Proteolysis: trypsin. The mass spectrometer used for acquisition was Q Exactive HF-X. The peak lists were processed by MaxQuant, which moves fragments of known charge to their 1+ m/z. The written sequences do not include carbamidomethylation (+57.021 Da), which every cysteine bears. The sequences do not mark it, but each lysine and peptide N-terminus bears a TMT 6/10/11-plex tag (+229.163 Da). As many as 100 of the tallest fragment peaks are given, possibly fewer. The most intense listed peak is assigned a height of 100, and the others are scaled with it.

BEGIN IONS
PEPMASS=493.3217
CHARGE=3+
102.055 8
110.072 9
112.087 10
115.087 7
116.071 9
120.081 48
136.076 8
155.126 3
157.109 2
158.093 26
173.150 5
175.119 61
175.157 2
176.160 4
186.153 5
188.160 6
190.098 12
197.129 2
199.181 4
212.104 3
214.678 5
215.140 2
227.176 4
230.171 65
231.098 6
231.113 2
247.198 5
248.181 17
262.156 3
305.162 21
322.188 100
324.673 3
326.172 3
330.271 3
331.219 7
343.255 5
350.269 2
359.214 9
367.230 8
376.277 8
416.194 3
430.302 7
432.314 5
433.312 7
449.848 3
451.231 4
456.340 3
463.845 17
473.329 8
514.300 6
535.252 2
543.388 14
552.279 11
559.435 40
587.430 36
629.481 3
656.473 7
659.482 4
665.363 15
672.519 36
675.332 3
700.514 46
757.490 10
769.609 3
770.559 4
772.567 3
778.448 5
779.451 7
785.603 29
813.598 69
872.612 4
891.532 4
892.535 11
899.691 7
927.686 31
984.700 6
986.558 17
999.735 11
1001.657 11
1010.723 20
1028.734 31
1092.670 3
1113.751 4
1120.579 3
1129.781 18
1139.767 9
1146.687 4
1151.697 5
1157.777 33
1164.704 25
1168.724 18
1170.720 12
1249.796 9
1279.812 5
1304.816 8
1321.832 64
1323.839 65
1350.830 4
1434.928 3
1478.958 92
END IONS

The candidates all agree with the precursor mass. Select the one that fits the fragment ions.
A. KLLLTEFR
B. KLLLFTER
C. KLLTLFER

A, sequence KLLLTEFR. b and y ions matched in the spectrum: 11 for A, 9 for B and 8 for C.

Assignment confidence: near certain
Matched peaks:
175.119	y1
322.188	y2
451.231	y3
552.279	y4
665.363	y5
778.448	y6
891.532	y7
587.430	b1
700.514	b2
813.598	b3
463.845	b4^2+
157.109	y1-18
158.093	y1-17
305.162	y2-17
535.252	y4-17
324.673	y5-17^2+
559.435	a1
672.519	a2
785.603	a3
102.055	Imm-E
112.087	Imm-R-17
120.081	Imm-F
230.171	intact tag